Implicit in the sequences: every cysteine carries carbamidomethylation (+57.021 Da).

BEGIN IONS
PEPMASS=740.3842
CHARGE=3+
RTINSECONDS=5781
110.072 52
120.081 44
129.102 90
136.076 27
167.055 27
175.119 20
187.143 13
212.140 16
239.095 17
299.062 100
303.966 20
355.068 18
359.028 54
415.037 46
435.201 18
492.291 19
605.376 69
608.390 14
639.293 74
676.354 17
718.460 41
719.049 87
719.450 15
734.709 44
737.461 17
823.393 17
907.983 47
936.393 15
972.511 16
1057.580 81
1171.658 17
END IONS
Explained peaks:
mz,ion
175.119,y_1 +R
492.291,y_4 +AVF
605.376,y_5 +L
718.460,y_6 +L
1057.580,y_9 +SDH
907.983,y_16++
972.511,y_17++ +E
936.393,b_8
212.140,b_2-CH4SO
719.049,p-CH4SO+++
734.709,p-NH3+++
110.072,immonium H
120.081,immonium F
ID: KM[Oxidation]ESSVEELISDHLLAVFR
Confidence: 90%
Also possible: n/a
Modifications: oxidation on M2; Molecular formula: C97H159N25O32S; Monoisotopic mass: 2218.1304 Da; Error: +0.2 ppm; Bond coverage: 8 of 18; From protein: tRNA pseudouridine synthase Pus10 (Pus10, Q9D3U0); Protein positions: 311-329; Taxon: Mus musculus; Neutral mass: 2218.131 Da

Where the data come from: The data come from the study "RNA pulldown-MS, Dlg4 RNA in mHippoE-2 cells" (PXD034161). The specimen is from Mus musculus. The sample: strain: mHippoE-2; material: hippocampal cell line lysate; extract: RNA pulldown, streptavidin-agarose, biotin elution. Enzyme: trypsin. Mass spectrometer: Q Exactive HF.